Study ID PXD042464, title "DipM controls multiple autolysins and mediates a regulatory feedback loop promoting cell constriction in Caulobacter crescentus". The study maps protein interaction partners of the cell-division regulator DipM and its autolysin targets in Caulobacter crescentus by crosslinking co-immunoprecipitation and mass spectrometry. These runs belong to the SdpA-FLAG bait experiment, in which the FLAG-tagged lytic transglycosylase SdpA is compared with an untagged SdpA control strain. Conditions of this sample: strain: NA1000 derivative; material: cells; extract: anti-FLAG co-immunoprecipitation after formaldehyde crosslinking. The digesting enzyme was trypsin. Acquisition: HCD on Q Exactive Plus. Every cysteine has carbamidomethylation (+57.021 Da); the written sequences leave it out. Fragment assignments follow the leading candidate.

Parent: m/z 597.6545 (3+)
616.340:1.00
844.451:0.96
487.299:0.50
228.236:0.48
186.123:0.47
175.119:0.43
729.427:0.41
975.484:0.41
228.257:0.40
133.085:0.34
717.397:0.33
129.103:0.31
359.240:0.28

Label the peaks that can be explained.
{"175.119": "y_1", "359.240": "y_3", "487.299": "y_4", "616.340": "y_5", "729.427": "y_6", "844.451": "y_7", "975.484": "y_8", "717.397": "b_7", "186.123": "GK internal"}

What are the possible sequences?
  IGDGKVFVMDLEQALR - 99%